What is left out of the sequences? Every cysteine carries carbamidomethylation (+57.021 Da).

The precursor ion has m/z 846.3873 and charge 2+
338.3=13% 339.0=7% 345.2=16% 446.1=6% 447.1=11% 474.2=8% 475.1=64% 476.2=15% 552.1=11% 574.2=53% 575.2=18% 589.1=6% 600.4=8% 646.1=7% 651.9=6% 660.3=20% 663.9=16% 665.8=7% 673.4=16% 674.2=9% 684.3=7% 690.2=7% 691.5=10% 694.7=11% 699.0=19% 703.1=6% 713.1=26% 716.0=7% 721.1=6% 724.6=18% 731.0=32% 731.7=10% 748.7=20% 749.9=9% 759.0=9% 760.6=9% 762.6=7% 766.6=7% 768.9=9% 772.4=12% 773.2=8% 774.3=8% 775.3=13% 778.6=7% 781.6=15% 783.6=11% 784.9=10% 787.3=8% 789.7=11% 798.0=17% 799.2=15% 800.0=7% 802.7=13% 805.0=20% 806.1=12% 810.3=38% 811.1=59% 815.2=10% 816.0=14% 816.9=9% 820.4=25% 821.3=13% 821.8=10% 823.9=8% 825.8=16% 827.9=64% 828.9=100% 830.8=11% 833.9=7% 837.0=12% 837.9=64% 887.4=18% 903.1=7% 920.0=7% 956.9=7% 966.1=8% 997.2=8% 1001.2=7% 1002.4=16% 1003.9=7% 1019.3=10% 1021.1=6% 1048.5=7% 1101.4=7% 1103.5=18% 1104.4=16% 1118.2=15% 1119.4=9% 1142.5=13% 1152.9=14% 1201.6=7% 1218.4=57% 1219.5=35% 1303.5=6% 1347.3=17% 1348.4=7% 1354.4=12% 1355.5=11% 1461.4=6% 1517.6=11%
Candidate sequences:
1) CALEDTDDVVVHYR, 99%
Chemical formula: C71H110N20O26S
Share of listed intensity explained: 30%
Bonds covered: 11 of 13
Peak assignments: 475.1: y3; 1218.4: y10; 574.2: y4; 1219.5: y10 isotope; 731.0: y12++; 1103.5: y9; 887.4: y7; 575.2: y4 isotope; 1002.4: y8; 1104.4: y9 isotope; 673.4: y5; 476.2: y3 isotope; 772.4: y6; 1354.4: b12; 1517.6: b13; 1355.5: b12 isotope; 1019.3: b9; 674.2: y5 isotope; 474.2: b4; 773.2: y6 isotope; 787.3: b7-H2O; 690.2: b6; 1101.4: b10-NH3; 446.1: a4; 589.1: b5

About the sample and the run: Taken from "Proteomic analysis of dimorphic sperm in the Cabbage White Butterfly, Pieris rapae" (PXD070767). Taxon: Pieris rapae rapae. The study characterizes the sperm proteome of the Cabbage White butterfly, comparing fertilizing eupyrene sperm with anucleate apyrene sperm. Sperm morphs were separated by panning from wild-caught adult males, pooled three males per biological replicate (six per morph), and analyzed label-free with technical replicates. Experimental condition: health: wild-caught adult male. Digestion was done with trypsin. Mass spectrometer Orbitrap Fusion Lumos, fragmentation CID. Fragments were measured at unit resolution, so match them within 0.5 m/z.